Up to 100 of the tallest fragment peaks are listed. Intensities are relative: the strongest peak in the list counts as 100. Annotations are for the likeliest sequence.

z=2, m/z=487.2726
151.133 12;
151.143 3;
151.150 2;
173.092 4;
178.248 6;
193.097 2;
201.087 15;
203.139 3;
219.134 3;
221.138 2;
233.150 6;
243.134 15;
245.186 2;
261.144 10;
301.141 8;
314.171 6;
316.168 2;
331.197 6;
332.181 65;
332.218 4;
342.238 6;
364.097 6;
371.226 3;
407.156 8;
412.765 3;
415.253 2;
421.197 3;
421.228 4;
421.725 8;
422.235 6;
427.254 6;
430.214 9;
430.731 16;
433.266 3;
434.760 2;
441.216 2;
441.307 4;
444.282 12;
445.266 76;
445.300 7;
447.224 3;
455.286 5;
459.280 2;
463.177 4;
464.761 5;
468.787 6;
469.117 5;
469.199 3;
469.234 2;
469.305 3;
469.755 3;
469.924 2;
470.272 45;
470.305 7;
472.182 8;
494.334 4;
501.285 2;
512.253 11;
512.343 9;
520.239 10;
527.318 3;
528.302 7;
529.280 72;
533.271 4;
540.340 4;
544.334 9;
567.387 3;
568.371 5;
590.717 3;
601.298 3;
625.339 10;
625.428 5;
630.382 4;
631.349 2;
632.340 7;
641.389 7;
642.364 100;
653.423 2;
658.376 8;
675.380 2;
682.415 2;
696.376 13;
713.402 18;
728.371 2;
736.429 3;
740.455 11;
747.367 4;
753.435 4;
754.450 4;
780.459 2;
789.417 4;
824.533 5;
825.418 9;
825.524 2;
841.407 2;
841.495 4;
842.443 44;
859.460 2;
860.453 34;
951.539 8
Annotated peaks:
internal AE-CO 173.092
internal AE 201.087
y2-H2O 243.134
y2 261.144
y3-H2O 314.171
b3 316.168
y3 332.181
y4-H2O 427.254
b4 430.214
y4 445.266
a5 501.285
b5-NH3 512.253
b5 529.280
y5 544.334
b6-NH3 625.339
b6 642.364
y6 658.376
b7-NH3 696.376
b7 713.402
y7 789.417
b8-NH3 825.418
b8 842.443
ID: AIMNVLAEL 99%
Mods: none
Molecular formula: C43H76N10O13S
Calculated monoisotopic mass: 972.5314 Da
Bonds covered: 7 of 8
From protein: CCR4-NOT transcription complex subunit 1 (CNOT1, A5YKK6)
Residues: 1261-1269
Protein's organism: Homo sapiens
Measured neutral mass: 972.531 Da

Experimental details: Organism: Homo sapiens. Sample details: material: CD34-enriched hematopoietic progenitor cells from mobilized blood; clinical group: benign (no hematological malignancy); extract: HLA class I peptides (W6/32 immunoaffinity); method: nano-LC-MS/MS, Orbitrap Fusion Lumos, CID, positive. Sample preparation did not include digestion with a protease. The spectra were recorded with CID fragmentation.